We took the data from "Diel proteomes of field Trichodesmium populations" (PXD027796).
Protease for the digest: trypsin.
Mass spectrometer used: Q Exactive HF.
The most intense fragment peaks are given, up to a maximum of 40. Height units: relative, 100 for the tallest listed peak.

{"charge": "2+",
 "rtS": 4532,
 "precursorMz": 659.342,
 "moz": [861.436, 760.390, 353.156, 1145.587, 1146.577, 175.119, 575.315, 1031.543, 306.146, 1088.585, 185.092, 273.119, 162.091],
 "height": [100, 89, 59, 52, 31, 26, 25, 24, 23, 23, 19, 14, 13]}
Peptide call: ATGGGLTGQAESIR
Chance of being right: 99%
Lower-ranked matches: -
Modified residues: none | Elemental formula: C53H92N18O21 | Theoretical neutral mass: 1316.6684 Da | Intensity explained: 71% | Precursor neutral mass: 1316.669 Da | Order taken from the database: A1-T2, G5-L6, G8-Q9, A10-I13
What each peak is: 175.119 is y1; 575.315 is y5; 760.390 is y7; 861.436 is y8; 1031.543 is y10; 1088.585 is y11; 1145.587 is y12; 273.119 is internal TGGG